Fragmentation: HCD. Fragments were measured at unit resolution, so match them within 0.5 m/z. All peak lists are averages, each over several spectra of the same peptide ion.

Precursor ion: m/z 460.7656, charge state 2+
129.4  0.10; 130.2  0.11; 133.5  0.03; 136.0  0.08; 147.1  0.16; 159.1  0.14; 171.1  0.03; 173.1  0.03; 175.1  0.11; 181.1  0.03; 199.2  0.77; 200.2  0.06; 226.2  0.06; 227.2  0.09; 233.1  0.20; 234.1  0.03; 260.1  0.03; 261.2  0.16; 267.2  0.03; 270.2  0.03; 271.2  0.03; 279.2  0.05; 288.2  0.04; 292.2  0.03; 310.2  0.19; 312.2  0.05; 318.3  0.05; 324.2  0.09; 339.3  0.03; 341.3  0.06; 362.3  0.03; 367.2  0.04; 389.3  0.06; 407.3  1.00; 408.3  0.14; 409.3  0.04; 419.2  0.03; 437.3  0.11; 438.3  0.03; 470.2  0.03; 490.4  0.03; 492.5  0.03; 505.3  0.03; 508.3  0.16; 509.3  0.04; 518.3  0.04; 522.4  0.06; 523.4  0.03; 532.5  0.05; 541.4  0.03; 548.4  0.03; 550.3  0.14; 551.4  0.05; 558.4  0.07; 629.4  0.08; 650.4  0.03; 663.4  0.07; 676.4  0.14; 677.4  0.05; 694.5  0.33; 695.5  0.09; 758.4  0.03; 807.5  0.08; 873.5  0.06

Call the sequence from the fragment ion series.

The uncharged mass of the precursor at m/z 460.7656 (2+) is 919.517 Da.

From the C-terminus, the y series, with water plus one proton (19.018) as its origin:
y1 147.1: +128.1 = K/Q
y2 310.2: +163.1 = Y
y3 407.3: +97.1 = P
y4 508.3: +101.0 = T
y5 694.5: +186.2 = W
y6 807.5: +113.0 = L/I
How far from the last y ion to MH+? 113.0 = L/I

LIWTPYK is the matched peptide, and its calculated mass is 919.517 Da. The steps do not tell L from I or K from Q, so the letters chosen there are not shown by the ladders.

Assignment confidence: 0.99
Assigned peaks: {"147.1": "y1", "310.2": "y2", "407.3": "y3", "508.3": "y4", "694.5": "y5", "807.5": "y6", "227.2": "b2", "130.2": "y1-NH3", "389.3": "y3-H2O", "490.4": "y4-H2O", "676.4": "y5-H2O", "199.2": "a2", "159.1": "W immonium", "408.3": "y3+i", "509.3": "y4+i", "695.5": "y5+i"}